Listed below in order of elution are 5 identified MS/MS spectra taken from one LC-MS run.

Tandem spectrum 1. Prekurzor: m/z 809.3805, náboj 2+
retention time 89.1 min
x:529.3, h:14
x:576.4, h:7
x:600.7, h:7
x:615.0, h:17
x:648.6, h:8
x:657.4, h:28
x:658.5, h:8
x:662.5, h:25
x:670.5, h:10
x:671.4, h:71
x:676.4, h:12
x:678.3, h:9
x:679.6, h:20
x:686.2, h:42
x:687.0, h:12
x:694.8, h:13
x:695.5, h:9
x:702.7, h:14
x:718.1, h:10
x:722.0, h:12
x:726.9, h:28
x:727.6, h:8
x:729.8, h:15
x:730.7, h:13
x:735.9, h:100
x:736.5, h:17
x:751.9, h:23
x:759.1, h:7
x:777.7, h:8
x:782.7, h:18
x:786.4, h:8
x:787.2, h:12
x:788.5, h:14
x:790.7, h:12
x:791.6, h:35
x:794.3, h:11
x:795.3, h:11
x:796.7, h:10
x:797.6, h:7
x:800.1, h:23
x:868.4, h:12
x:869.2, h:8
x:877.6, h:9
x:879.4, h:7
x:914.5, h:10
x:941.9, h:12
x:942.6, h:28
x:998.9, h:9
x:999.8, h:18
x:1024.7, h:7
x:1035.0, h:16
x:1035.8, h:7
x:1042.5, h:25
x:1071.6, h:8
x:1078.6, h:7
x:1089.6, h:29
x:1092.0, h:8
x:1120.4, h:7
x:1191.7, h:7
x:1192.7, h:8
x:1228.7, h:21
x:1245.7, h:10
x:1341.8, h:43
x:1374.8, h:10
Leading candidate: DKEGVFHTQWIEE
Posterior probability: 0.99
Chemical formula: C73H104N18O24
Theoretical neutral mass: 1616.7471 Da
Explained intensity: 38%
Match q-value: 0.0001
Order taken from the database: D1-K2, G4-V5, H7-T8
Peaks accounted for:
x:529.3, h:14, ann:b5
x:576.4, h:7, ann:y4
x:600.7, h:7, ann:unassigned
x:615.0, h:17, ann:unassigned
x:648.6, h:8, ann:unassigned
x:657.4, h:28, ann:unassigned
x:658.5, h:8, ann:unassigned
x:662.5, h:25, ann:unassigned
x:670.5, h:10, ann:unassigned
x:671.4, h:71, ann:b11^2+
x:676.4, h:12, ann:b6
x:678.3, h:9, ann:unassigned
x:679.6, h:20, ann:unassigned
x:686.2, h:42, ann:unassigned
x:687.0, h:12, ann:unassigned
x:694.8, h:13, ann:unassigned
x:695.5, h:9, ann:unassigned
x:702.7, h:14, ann:unassigned
x:718.1, h:10, ann:unassigned
x:722.0, h:12, ann:unassigned
x:726.9, h:28, ann:unassigned
x:727.6, h:8, ann:unassigned
x:729.8, h:15, ann:unassigned
x:730.7, h:13, ann:unassigned
x:735.9, h:100, ann:b12^2+
x:736.5, h:17, ann:unassigned
x:751.9, h:23, ann:unassigned
x:759.1, h:7, ann:unassigned
x:777.7, h:8, ann:unassigned
x:782.7, h:18, ann:unassigned
x:786.4, h:8, ann:unassigned
x:787.2, h:12, ann:unassigned
x:788.5, h:14, ann:y6-17
x:790.7, h:12, ann:unassigned
x:791.6, h:35, ann:unassigned
x:794.3, h:11, ann:unassigned
x:795.3, h:11, ann:unassigned
x:796.7, h:10, ann:unassigned
x:797.6, h:7, ann:unassigned
x:800.1, h:23, ann:unassigned
x:868.4, h:12, ann:unassigned
x:869.2, h:8, ann:unassigned
x:877.6, h:9, ann:unassigned
x:879.4, h:7, ann:unassigned
x:914.5, h:10, ann:b8
x:941.9, h:12, ann:unassigned
x:942.6, h:28, ann:y7
x:998.9, h:9, ann:unassigned
x:999.8, h:18, ann:unassigned
x:1024.7, h:7, ann:unassigned
x:1035.0, h:16, ann:unassigned
x:1035.8, h:7, ann:unassigned
x:1042.5, h:25, ann:b9
x:1071.6, h:8, ann:y8-18
x:1078.6, h:7, ann:unassigned
x:1089.6, h:29, ann:y8
x:1092.0, h:8, ann:unassigned
x:1120.4, h:7, ann:unassigned
x:1191.7, h:7, ann:unassigned
x:1192.7, h:8, ann:unassigned
x:1228.7, h:21, ann:b10
x:1245.7, h:10, ann:y10
x:1341.8, h:43, ann:b11
x:1374.8, h:10, ann:y11

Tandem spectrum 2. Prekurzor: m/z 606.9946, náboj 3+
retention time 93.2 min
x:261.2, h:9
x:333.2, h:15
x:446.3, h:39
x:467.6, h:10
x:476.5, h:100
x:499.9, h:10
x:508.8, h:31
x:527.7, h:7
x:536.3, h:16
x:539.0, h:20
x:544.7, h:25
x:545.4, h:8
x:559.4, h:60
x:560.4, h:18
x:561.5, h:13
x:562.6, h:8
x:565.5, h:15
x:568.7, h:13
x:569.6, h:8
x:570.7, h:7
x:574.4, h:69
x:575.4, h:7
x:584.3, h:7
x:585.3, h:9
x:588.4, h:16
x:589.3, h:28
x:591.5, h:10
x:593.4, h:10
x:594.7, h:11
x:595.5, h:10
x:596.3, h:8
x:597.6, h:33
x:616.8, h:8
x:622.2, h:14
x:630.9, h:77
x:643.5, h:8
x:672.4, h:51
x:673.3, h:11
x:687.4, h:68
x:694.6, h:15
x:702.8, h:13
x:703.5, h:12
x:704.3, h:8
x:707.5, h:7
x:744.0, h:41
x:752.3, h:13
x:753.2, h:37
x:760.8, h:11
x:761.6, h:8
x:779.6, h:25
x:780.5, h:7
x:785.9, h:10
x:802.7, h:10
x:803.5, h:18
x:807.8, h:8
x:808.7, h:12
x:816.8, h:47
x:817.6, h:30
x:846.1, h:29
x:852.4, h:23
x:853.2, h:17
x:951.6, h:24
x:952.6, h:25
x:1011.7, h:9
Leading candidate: KFGVHGENFMILLASR
Posterior probability: 0.99
Chemical formula: C83H131N23O21S
Theoretical neutral mass: 1817.9611 Da
Explained intensity: 47%
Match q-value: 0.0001
Order taken from the database: F2-V4, H5-G6, E7-F9, L13-A14, S15-R16
Peaks accounted for:
x:261.2, h:9, ann:unassigned
x:333.2, h:15, ann:y3 or b3
x:446.3, h:39, ann:y4
x:467.6, h:10, ann:unassigned
x:476.5, h:100, ann:unassigned
x:499.9, h:10, ann:b9-18^2+
x:508.8, h:31, ann:b9^2+
x:527.7, h:7, ann:unassigned
x:536.3, h:16, ann:unassigned
x:539.0, h:20, ann:unassigned
x:544.7, h:25, ann:unassigned
x:545.4, h:8, ann:unassigned
x:559.4, h:60, ann:y5
x:560.4, h:18, ann:y5 13C
x:561.5, h:13, ann:unassigned
x:562.6, h:8, ann:unassigned
x:565.5, h:15, ann:b10-18^2+
x:568.7, h:13, ann:unassigned
x:569.6, h:8, ann:unassigned
x:570.7, h:7, ann:unassigned
x:574.4, h:69, ann:b10^2+
x:575.4, h:7, ann:unassigned
x:584.3, h:7, ann:unassigned
x:585.3, h:9, ann:unassigned
x:588.4, h:16, ann:unassigned
x:589.3, h:28, ann:unassigned
x:591.5, h:10, ann:unassigned
x:593.4, h:10, ann:unassigned
x:594.7, h:11, ann:unassigned
x:595.5, h:10, ann:unassigned
x:596.3, h:8, ann:unassigned
x:597.6, h:33, ann:y10^2+
x:616.8, h:8, ann:y11-18^2+
x:622.2, h:14, ann:unassigned
x:630.9, h:77, ann:b11^2+
x:643.5, h:8, ann:unassigned
x:672.4, h:51, ann:y6
x:673.3, h:11, ann:y6 13C
x:687.4, h:68, ann:b12^2+
x:694.6, h:15, ann:y12^2+
x:702.8, h:13, ann:unassigned
x:703.5, h:12, ann:unassigned
x:704.3, h:8, ann:unassigned
x:707.5, h:7, ann:unassigned
x:744.0, h:41, ann:y13^2+ or b13^2+
x:752.3, h:13, ann:unassigned
x:753.2, h:37, ann:unassigned
x:760.8, h:11, ann:unassigned
x:761.6, h:8, ann:unassigned
x:779.6, h:25, ann:b14^2+
x:780.5, h:7, ann:unassigned
x:785.9, h:10, ann:unassigned
x:802.7, h:10, ann:unassigned
x:803.5, h:18, ann:y7
x:807.8, h:8, ann:unassigned
x:808.7, h:12, ann:unassigned
x:816.8, h:47, ann:unassigned
x:817.6, h:30, ann:unassigned
x:846.1, h:29, ann:y15^2+
x:852.4, h:23, ann:unassigned
x:853.2, h:17, ann:unassigned
x:951.6, h:24, ann:unassigned
x:952.6, h:25, ann:unassigned
x:1011.7, h:9, ann:unassigned

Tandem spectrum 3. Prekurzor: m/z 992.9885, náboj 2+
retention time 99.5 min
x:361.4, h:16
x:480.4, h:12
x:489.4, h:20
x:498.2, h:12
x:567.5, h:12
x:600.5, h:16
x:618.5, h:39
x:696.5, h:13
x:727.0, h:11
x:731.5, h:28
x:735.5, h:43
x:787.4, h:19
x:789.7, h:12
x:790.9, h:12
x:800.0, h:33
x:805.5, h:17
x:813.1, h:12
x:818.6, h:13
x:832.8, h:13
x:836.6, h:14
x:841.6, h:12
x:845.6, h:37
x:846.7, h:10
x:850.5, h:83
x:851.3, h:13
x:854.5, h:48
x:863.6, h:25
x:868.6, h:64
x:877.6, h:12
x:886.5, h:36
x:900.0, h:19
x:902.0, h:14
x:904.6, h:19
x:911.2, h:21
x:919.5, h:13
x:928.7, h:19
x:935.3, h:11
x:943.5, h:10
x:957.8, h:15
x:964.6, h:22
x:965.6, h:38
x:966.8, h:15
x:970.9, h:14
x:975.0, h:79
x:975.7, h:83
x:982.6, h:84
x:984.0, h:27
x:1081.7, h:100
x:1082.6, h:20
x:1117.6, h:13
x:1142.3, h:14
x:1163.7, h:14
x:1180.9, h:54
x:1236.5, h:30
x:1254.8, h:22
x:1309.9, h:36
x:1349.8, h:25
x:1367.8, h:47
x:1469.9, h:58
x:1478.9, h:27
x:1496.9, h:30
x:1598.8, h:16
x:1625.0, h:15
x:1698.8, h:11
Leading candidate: EGVTEC(cam)EVVNHIEQTIK
Posterior probability: 0.99
Chemical formula: C83H137N23O31S
Theoretical neutral mass: 1983.9572 Da
Explained intensity: 65%
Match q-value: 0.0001
Order taken from the database: I16-K17
Peaks accounted for:
x:361.4, h:16, ann:y3
x:480.4, h:12, ann:unassigned
x:489.4, h:20, ann:y4
x:498.2, h:12, ann:unassigned
x:567.5, h:12, ann:unassigned
x:600.5, h:16, ann:y5-18
x:618.5, h:39, ann:y5
x:696.5, h:13, ann:unassigned
x:727.0, h:11, ann:unassigned
x:731.5, h:28, ann:y6
x:735.5, h:43, ann:y12^2+
x:787.4, h:19, ann:b7-18
x:789.7, h:12, ann:unassigned
x:790.9, h:12, ann:unassigned
x:800.0, h:33, ann:y13^2+
x:805.5, h:17, ann:b7
x:813.1, h:12, ann:b14^2+
x:818.6, h:13, ann:unassigned
x:832.8, h:13, ann:unassigned
x:836.6, h:14, ann:unassigned
x:841.6, h:12, ann:unassigned
x:845.6, h:37, ann:unassigned
x:846.7, h:10, ann:unassigned
x:850.5, h:83, ann:y14^2+
x:851.3, h:13, ann:unassigned
x:854.5, h:48, ann:unassigned
x:863.6, h:25, ann:b15^2+
x:868.6, h:64, ann:y7
x:877.6, h:12, ann:unassigned
x:886.5, h:36, ann:b8-18
x:900.0, h:19, ann:y15^2+
x:902.0, h:14, ann:unassigned
x:904.6, h:19, ann:b8
x:911.2, h:21, ann:unassigned
x:919.5, h:13, ann:unassigned
x:928.7, h:19, ann:y16^2+
x:935.3, h:11, ann:unassigned
x:943.5, h:10, ann:unassigned
x:957.8, h:15, ann:unassigned
x:964.6, h:22, ann:y8-18
x:965.6, h:38, ann:y8-17
x:966.8, h:15, ann:y8-17 13C
x:970.9, h:14, ann:unassigned
x:975.0, h:79, ann:unassigned
x:975.7, h:83, ann:unassigned
x:982.6, h:84, ann:y8
x:984.0, h:27, ann:prec-18^2+
x:1081.7, h:100, ann:y9
x:1082.6, h:20, ann:y9 13C
x:1117.6, h:13, ann:b10
x:1142.3, h:14, ann:unassigned
x:1163.7, h:14, ann:unassigned
x:1180.9, h:54, ann:y10
x:1236.5, h:30, ann:unassigned
x:1254.8, h:22, ann:b11
x:1309.9, h:36, ann:y11
x:1349.8, h:25, ann:b12-18
x:1367.8, h:47, ann:b12
x:1469.9, h:58, ann:y12
x:1478.9, h:27, ann:b13-18
x:1496.9, h:30, ann:b13
x:1598.8, h:16, ann:unassigned
x:1625.0, h:15, ann:b14
x:1698.8, h:11, ann:unassigned

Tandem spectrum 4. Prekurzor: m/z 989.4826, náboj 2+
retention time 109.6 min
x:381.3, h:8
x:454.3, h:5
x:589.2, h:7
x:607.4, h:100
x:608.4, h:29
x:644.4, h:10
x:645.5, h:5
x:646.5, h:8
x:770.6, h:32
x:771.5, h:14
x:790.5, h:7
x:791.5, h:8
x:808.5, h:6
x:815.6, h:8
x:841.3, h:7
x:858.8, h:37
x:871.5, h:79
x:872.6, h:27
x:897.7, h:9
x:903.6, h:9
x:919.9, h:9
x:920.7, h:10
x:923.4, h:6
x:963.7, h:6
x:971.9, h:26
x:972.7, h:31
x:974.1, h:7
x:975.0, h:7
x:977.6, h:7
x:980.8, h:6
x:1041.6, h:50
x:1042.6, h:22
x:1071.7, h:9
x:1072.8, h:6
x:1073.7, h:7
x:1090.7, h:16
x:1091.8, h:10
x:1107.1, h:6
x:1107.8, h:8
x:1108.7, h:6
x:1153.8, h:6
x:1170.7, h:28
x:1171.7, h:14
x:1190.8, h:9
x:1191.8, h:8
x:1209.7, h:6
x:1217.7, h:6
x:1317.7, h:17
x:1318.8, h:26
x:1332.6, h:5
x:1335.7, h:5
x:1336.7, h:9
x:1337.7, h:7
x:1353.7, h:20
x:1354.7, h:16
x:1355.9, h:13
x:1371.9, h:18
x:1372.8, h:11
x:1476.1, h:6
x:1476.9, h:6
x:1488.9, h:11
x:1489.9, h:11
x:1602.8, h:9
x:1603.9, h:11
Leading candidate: VYLNGNFEGITYPESFK
Posterior probability: 0.99
Chemical formula: C93H132N20O28
Theoretical neutral mass: 1976.9520 Da
Explained intensity: 69%
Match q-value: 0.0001
Order taken from the database: V1-Y2, G5-N6, G9-I10, P13-E14, S15-K17
Peaks accounted for:
x:381.3, h:8, ann:y3
x:454.3, h:5, ann:unassigned
x:589.2, h:7, ann:unassigned
x:607.4, h:100, ann:y5
x:608.4, h:29, ann:y5 13C
x:644.4, h:10, ann:b6-17
x:645.5, h:5, ann:b6-17 13C
x:646.5, h:8, ann:unassigned
x:770.6, h:32, ann:y6
x:771.5, h:14, ann:y6 13C
x:790.5, h:7, ann:b7-18
x:791.5, h:8, ann:b7-17
x:808.5, h:6, ann:b7
x:815.6, h:8, ann:unassigned
x:841.3, h:7, ann:unassigned
x:858.8, h:37, ann:y15^2+
x:871.5, h:79, ann:y7
x:872.6, h:27, ann:y7 13C
x:897.7, h:9, ann:unassigned
x:903.6, h:9, ann:unassigned
x:919.9, h:9, ann:unassigned
x:920.7, h:10, ann:b8-17
x:923.4, h:6, ann:unassigned
x:963.7, h:6, ann:unassigned
x:971.9, h:26, ann:unassigned
x:972.7, h:31, ann:unassigned
x:974.1, h:7, ann:unassigned
x:975.0, h:7, ann:unassigned
x:977.6, h:7, ann:b9-17
x:980.8, h:6, ann:prec-18^2+
x:1041.6, h:50, ann:y9
x:1042.6, h:22, ann:y9 13C
x:1071.7, h:9, ann:unassigned
x:1072.8, h:6, ann:unassigned
x:1073.7, h:7, ann:unassigned
x:1090.7, h:16, ann:b10-17
x:1091.8, h:10, ann:b10-17 13C
x:1107.1, h:6, ann:unassigned
x:1107.8, h:8, ann:b10
x:1108.7, h:6, ann:b10 13C
x:1153.8, h:6, ann:y10-17
x:1170.7, h:28, ann:y10
x:1171.7, h:14, ann:y10 13C
x:1190.8, h:9, ann:b11-18
x:1191.8, h:8, ann:unassigned
x:1209.7, h:6, ann:unassigned
x:1217.7, h:6, ann:unassigned
x:1317.7, h:17, ann:y11
x:1318.8, h:26, ann:unassigned
x:1332.6, h:5, ann:unassigned
x:1335.7, h:5, ann:unassigned
x:1336.7, h:9, ann:unassigned
x:1337.7, h:7, ann:unassigned
x:1353.7, h:20, ann:b12-18
x:1354.7, h:16, ann:unassigned
x:1355.9, h:13, ann:unassigned
x:1371.9, h:18, ann:b12
x:1372.8, h:11, ann:b12 13C
x:1476.1, h:6, ann:unassigned
x:1476.9, h:6, ann:unassigned
x:1488.9, h:11, ann:y13
x:1489.9, h:11, ann:y13 13C
x:1602.8, h:9, ann:y14
x:1603.9, h:11, ann:unassigned

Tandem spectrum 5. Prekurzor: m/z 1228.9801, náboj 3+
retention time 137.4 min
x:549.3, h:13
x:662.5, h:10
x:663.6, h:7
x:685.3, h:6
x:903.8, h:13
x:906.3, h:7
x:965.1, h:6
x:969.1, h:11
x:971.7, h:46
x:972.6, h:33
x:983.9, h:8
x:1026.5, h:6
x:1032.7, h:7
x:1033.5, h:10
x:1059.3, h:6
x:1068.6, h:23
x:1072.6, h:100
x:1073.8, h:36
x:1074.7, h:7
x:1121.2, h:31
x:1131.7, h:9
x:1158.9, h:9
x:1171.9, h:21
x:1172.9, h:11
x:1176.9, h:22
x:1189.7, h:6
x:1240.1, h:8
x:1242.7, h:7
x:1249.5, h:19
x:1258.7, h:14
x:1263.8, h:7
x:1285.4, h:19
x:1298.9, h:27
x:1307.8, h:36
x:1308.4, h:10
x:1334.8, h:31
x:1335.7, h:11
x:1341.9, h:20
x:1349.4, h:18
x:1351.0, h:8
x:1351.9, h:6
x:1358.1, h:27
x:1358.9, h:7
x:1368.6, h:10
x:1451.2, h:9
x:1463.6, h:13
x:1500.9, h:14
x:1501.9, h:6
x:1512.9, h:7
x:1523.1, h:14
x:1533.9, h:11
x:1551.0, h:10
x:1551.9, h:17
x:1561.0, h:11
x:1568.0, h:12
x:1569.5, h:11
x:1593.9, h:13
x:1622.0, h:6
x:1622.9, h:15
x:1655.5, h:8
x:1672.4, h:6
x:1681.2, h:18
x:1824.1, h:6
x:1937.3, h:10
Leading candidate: IVLPEGEDERVLTAATQLQATDYVTPIVLGDETK
Posterior probability: 0.90
Chemical formula: C162H266N40O57
Theoretical neutral mass: 3683.9146 Da
Explained intensity: 45%
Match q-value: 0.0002
Order taken from the database: I1-G6, E7-A15, T16-Q19, T21-D22, P26-V28, G30-K34
Peaks accounted for:
x:549.3, h:13, ann:y5
x:662.5, h:10, ann:y6
x:663.6, h:7, ann:unassigned
x:685.3, h:6, ann:unassigned
x:903.8, h:13, ann:unassigned
x:906.3, h:7, ann:unassigned
x:965.1, h:6, ann:unassigned
x:969.1, h:11, ann:unassigned
x:971.7, h:46, ann:y9
x:972.6, h:33, ann:y9 13C
x:983.9, h:8, ann:unassigned
x:1026.5, h:6, ann:y28^3+
x:1032.7, h:7, ann:b19^2+
x:1033.5, h:10, ann:unassigned
x:1059.3, h:6, ann:b20-18^2+
x:1068.6, h:23, ann:b20^2+
x:1072.6, h:100, ann:y10
x:1073.8, h:36, ann:y10 13C
x:1074.7, h:7, ann:unassigned
x:1121.2, h:31, ann:unassigned
x:1131.7, h:9, ann:unassigned
x:1158.9, h:9, ann:unassigned
x:1171.9, h:21, ann:y11
x:1172.9, h:11, ann:y11 13C
x:1176.9, h:22, ann:unassigned
x:1189.7, h:6, ann:unassigned
x:1240.1, h:8, ann:unassigned
x:1242.7, h:7, ann:unassigned
x:1249.5, h:19, ann:unassigned
x:1258.7, h:14, ann:unassigned
x:1263.8, h:7, ann:unassigned
x:1285.4, h:19, ann:unassigned
x:1298.9, h:27, ann:unassigned
x:1307.8, h:36, ann:unassigned
x:1308.4, h:10, ann:unassigned
x:1334.8, h:31, ann:y12
x:1335.7, h:11, ann:y12 13C
x:1341.9, h:20, ann:unassigned
x:1349.4, h:18, ann:unassigned
x:1351.0, h:8, ann:unassigned
x:1351.9, h:6, ann:unassigned
x:1358.1, h:27, ann:b25^2+
x:1358.9, h:7, ann:unassigned
x:1368.6, h:10, ann:unassigned
x:1451.2, h:9, ann:unassigned
x:1463.6, h:13, ann:unassigned
x:1500.9, h:14, ann:unassigned
x:1501.9, h:6, ann:unassigned
x:1512.9, h:7, ann:unassigned
x:1523.1, h:14, ann:unassigned
x:1533.9, h:11, ann:y14-17
x:1551.0, h:10, ann:y14
x:1551.9, h:17, ann:unassigned
x:1561.0, h:11, ann:unassigned
x:1568.0, h:12, ann:unassigned
x:1569.5, h:11, ann:unassigned
x:1593.9, h:13, ann:b15
x:1622.0, h:6, ann:y15
x:1622.9, h:15, ann:y30-18^2+
x:1655.5, h:8, ann:unassigned
x:1672.4, h:6, ann:unassigned
x:1681.2, h:18, ann:unassigned
x:1824.1, h:6, ann:unassigned
x:1937.3, h:10, ann:unassigned

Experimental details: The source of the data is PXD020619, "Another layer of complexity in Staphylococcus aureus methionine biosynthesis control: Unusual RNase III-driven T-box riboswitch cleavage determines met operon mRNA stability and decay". Taxon: Staphylococcus aureus subsp. aureus str. Newman. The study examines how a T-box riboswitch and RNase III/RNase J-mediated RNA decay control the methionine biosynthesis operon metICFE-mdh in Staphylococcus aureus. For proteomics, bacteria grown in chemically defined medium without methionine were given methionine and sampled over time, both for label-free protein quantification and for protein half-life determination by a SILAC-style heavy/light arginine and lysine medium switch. The proteins underwent trypsin digestion. The technique used to fragment the peptides was CID. Low-resolution MS/MS; allow 0.5 m/z on fragment masses.